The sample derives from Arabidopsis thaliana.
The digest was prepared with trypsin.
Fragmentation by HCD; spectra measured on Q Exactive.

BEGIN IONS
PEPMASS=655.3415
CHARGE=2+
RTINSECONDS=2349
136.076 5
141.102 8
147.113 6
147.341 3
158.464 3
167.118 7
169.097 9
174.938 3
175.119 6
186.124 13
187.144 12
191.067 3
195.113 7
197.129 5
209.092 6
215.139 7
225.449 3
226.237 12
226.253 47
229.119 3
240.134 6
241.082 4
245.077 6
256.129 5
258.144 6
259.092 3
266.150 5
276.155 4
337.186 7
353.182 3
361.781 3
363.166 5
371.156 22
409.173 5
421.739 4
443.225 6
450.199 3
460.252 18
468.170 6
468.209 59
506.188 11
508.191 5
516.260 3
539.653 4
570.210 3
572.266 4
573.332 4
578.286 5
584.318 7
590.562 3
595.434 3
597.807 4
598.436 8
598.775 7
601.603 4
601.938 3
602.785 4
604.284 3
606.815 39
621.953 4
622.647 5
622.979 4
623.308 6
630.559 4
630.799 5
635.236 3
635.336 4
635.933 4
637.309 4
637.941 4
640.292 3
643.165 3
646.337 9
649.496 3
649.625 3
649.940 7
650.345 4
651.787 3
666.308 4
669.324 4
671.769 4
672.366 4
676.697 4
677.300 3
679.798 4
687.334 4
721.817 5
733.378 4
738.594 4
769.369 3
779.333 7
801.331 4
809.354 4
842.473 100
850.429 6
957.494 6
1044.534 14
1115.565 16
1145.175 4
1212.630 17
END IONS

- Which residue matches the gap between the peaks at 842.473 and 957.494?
  That is a gap of 115.021, so it matches aspartate (D) (residue mass 115.027).

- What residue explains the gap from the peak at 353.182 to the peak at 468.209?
  Gap of 115.027 observed, consistent with residue mass 115.027 for aspartate (D).

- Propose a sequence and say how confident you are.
  PPASDPTALPSTR
Match confidence: 99%

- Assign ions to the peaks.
  y8 (842.473); b5 (468.209); y12^2 (606.815); internal-PASD (371.156); y4 (460.252); y12 (1212.630); y11 (1115.565); y10 (1044.534); internal-PA (169.097); parent-18^2 (646.337); internal-PA-28 (141.102); a2 (167.118); b2 (195.113); y1 (175.119); y9 (957.494); y4-17 (443.225); b9 (850.429); b3 (266.150); internal-PAS (256.129); y12-18^2 (597.807); y5 (573.332); b7 (666.308); y8^2 (421.739); b4 (353.182); b5-18 (450.199)

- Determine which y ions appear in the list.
  y1, y4, y5, y8, y9, y10, y11 and y12.

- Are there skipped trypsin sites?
  Zero missed sites.

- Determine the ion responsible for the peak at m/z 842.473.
  The peak at m/z 842.473 is the ion y8, which here means the last 8 residues (PTALPSTR), charge 1+.